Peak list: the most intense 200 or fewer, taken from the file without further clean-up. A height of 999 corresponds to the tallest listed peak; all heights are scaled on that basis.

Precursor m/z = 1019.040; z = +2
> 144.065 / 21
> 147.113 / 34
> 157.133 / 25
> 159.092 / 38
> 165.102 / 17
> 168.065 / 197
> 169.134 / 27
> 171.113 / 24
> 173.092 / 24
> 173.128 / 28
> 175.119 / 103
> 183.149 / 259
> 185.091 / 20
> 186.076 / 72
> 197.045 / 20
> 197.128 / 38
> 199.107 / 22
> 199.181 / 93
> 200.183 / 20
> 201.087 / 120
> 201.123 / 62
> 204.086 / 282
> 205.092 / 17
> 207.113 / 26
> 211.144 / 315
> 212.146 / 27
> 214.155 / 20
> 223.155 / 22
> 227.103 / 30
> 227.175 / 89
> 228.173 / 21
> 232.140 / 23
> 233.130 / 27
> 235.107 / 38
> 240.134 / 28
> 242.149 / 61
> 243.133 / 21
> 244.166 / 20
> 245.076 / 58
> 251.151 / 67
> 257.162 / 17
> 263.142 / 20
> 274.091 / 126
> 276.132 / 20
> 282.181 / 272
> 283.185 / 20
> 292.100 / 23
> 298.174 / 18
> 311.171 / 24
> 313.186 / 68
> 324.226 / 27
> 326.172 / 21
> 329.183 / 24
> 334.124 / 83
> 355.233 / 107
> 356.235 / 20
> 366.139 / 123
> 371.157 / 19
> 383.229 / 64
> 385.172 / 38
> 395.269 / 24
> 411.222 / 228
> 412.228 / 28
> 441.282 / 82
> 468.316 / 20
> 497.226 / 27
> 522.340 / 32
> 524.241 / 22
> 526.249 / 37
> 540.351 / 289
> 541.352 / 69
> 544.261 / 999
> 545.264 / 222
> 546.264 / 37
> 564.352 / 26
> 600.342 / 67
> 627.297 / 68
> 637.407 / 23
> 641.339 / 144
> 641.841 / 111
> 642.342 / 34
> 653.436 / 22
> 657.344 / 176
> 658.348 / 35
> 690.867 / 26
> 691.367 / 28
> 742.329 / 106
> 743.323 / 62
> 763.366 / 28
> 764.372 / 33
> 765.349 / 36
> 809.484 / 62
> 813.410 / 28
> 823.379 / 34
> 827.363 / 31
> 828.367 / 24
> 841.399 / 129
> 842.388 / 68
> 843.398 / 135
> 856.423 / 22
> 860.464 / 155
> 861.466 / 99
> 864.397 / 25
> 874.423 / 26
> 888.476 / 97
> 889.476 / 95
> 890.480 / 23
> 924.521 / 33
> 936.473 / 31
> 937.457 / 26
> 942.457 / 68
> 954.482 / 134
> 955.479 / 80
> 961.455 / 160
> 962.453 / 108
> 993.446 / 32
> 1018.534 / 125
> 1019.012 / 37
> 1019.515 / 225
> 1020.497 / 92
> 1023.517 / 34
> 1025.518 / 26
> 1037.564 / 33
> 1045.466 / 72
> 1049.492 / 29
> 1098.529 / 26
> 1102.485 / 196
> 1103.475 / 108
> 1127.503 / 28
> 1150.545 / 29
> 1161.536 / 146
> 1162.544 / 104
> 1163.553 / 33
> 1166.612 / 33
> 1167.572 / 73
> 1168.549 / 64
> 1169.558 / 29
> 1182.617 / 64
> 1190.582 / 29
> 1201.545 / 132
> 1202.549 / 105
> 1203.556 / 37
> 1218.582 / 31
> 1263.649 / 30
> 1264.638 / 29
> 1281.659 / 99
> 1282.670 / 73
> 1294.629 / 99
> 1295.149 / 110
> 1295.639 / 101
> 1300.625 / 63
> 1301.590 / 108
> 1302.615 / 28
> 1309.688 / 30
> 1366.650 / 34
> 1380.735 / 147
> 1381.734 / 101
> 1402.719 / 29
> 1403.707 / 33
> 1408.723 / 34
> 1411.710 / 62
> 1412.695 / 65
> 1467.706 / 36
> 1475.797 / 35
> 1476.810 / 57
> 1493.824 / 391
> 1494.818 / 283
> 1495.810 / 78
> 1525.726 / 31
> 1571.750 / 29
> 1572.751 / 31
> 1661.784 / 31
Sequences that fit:
#1 LAQKVPTADLEDVLPLAED | high
Mods: none
Monoisotopic mass: 2036.0678 Da
Protein match: Vitamin D-binding protein (GC, P02774)
Protein's organism: Homo sapiens
Termini: one end was not made by the enzyme
Order taken from the database: L1-Q3, T7-A8, L10-D12, P15-L16, A17-D19
Fragment matches:
  544.261 y5
  1493.824 b14
  540.351 b5
  1494.818 b14 isotope
  282.181 int(PLA)
  411.222 int(PLAE)
  545.264 y5 isotope
  657.344 y6
  1380.735 b13
  641.339 b12++
  641.841 b12++ isotope
  1381.734 b13 isotope
  1281.659 b12
  334.124 y3
  441.282 b4
  1495.810 b14 2nd isotope
  1282.670 b12 isotope
  541.352 b5 isotope
  313.186 b3
  627.297 int(PTADLE)
  809.484 b8
  245.076 y2-H2O
  1476.810 b14-NH3
  385.172 int(PTAD)
  526.249 y5-H2O
  546.264 y5 2nd isotope
  658.348 y6 isotope
  1475.797 b14-H2O
  642.342 b12++ 2nd isotope
  924.521 b9
  522.340 b5-H2O
  1263.649 b12-H2O
  691.367 b13++ isotope
  412.228 int(PLAE) isotope
  324.226 int(LPL)
  690.867 b13++
  157.133 a2
  637.407 b6
  283.185 int(PLA) isotope
  298.174 int(VPT)

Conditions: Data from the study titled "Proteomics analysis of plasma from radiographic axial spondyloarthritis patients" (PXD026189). The material is from Homo sapiens. Sample conditions: material: depleted plasma; treatment: adalimumab; clinical group: axial spondyloarthritis, responder. Proteins were proteolysed with trypsin. Instrument of acquisition: Q Exactive HF.